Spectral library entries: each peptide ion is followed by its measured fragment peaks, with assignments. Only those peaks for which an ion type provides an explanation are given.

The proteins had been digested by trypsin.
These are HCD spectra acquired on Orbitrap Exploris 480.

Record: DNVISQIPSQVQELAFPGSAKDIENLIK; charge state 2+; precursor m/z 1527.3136
216.098 4 int. SQ
230.076 13 b2
301.149 3 a3
313.150 3 int. PSQ
329.144 42 b3
329.181 4 int. ISQ
373.283 3 y3
412.220 4 int. PSQV
414.232 3 a4
442.227 35 b4
487.324 10 y4
511.246 5 b5-H2O
529.261 12 b5
540.278 5 int. PSQVQ
616.363 7 y5
629.320 2 a6
639.308 27 b6-H2O
640.298 18 b6-NH3
657.319 33 b6
669.321 9 int. PSQVQE
729.449 11 y6
742.407 7 a7
752.394 8 b7-H2O
753.379 23 b7-NH3
770.403 63 b7
844.476 9 y7
972.561 7 y8
1043.607 4 y9
1082.552 4 b10
1130.635 3 y10
1134.104 4 y21-NH3 2+
1142.611 57 y21 2+
1164.589 3 b11-NH3
1181.611 11 b11
1187.655 4 y11
1199.153 14 y22 2+
1254.661 3 y23-NH3 2+
1263.199 3 y23 2+
1267.673 5 y12-NH3
1284.715 100 y12
1298.195 2 y24-NH3 2+
1306.702 17 y24 2+
1363.247 6 y25 2+
1363.739 12 y25 2+ isotope
1397.712 2 b26 2+
1398.212 5 b26 2+ isotope
1431.786 28 y13
1438.714 4 b13
1469.795 11 y27 2+
1502.820 21 y14
1518.298 10 p-H2O 2+
1518.798 38 p-NH3 2+
1551.807 4 b14
1605.803 3 b15-NH3
1615.909 10 y15
1622.844 9 b15
1744.946 6 y16
1752.897 3 b16-NH3
1769.911 11 b16
1855.982 4 y17-NH3
1872.990 8 y17
1972.084 6 y18
2267.196 2 y21-NH3
2284.214 28 y21
Estimated confidence: 0.99

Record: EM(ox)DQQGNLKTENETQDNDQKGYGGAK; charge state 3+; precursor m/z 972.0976
101.071 6 imm Q
129.102 24 y1-H2O
130.086 7 y1-NH3
147.113 13 y1
244.093 8 int. DQ
259.074 30 b2-H2O
275.172 9 y3
277.085 14 b2
332.193 16 y4
372.154 7 int. DQQ
374.104 14 b3-H2O
391.128 16 int. M(ox)DQ
404.715 6 y8 2+
502.163 11 b4-H2O
519.254 14 y10 2+
520.174 8 b4
552.278 32 y6
576.769 9 y11 2+
630.217 11 b5-H2O
640.801 8 y12 2+
680.371 8 y7
691.317 21 y13 2+
755.847 8 y14 2+
758.328 6 b13-H2O 2+
808.433 12 y8
812.866 13 y15 2+
868.381 6 y16-H2O 2+
914.374 8 b8-H2O
915.358 6 b8-NH3
927.901 28 y17 2+
932.384 14 b8
939.408 26 b16 2+
966.096 100 p-H2O 3+
991.959 17 y18 2+
1037.490 12 y10
1048.490 11 y19 2+
1060.478 8 b9
1105.520 13 y20 2+
1125.526 21 y21-NH3 2+
1134.037 33 y21 2+
1152.530 19 y11
1189.556 21 y22-NH3 2+
1198.061 18 y22 2+
1253.576 9 y23-NH3 2+
1262.085 10 y23 2+
1280.586 10 y12
1311.074 11 y24-NH3 2+
1319.599 23 y24 2+
1381.631 11 y13
Estimated confidence: 0.99

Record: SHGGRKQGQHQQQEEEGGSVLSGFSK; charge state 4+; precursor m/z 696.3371
101.071 7 imm Q
102.055 24 imm E
110.071 5 imm H
120.081 8 imm F
129.102 12 y1-H2O
147.113 7 y1
197.103 7 a2
225.098 43 b2
234.144 17 y2
241.081 8 int. EE-H2O
259.091 6 int. EE
401.202 5 b11 3+
438.233 22 y4
443.888 14 b12 3+
486.574 33 b13 3+
525.266 70 y5
529.588 67 b14 3+
537.271 19 b10 2+
572.603 71 b15 3+
601.299 19 b11 2+
615.617 52 b16 3+
634.624 25 b17 3+
638.350 100 y6
653.631 22 b18 3+
665.329 28 b12 2+
682.644 16 b19 3+
691.837 16 p-H2O 4+
692.085 25 p-NH3 4+
692.331 20 p-NH3 4+ isotope
715.664 5 b20 3+
720.844 5 b13-NH3 2+
729.358 27 b13 2+
737.419 31 y7
785.373 7 b14-NH3 2+
793.879 35 b14 2+
824.450 20 y8
849.888 7 b15-NH3 2+
853.419 18 y24 3+
858.401 41 b15 2+
881.472 27 y9
920.484 6 y10-H2O
922.924 27 b16 2+
938.493 72 y10
951.435 12 b17 2+
970.938 5 b18-H2O 2+
979.943 18 b18 2+
1014.455 36 b19-H2O 2+
1023.460 26 b19 2+
1049.522 8 y11-H2O
1050.512 5 y11-NH3
1064.485 9 b20-NH3 2+
1067.535 33 y11
1073.000 16 b20 2+
1196.583 17 y12
1325.620 8 y13
Estimated confidence: 0.99

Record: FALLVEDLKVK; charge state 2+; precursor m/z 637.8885
102.055 20 imm E
120.081 100 imm F
129.102 64 y1-H2O
130.086 10 y1-NH3
147.113 19 y1
157.133 6 int. AL-CO
185.128 6 int. AL
185.164 7 int. LV-CO
191.117 30 a2
199.180 14 int. LL-CO
213.160 4 int. LV
219.112 69 b2
227.175 11 int. LL
242.186 4 int. LK
246.180 5 y2
332.196 46 b3
344.147 4 int. VED
417.286 5 a4
445.281 11 b4
457.229 5 int. LVED
472.296 7 y8 2+
487.357 9 y4
528.836 17 y9 2+
564.357 6 y10 2+
602.388 10 y5
731.430 41 y6
830.498 76 y7
943.584 52 y8
1056.670 27 y9
1127.715 6 y10
Estimated confidence: 0.99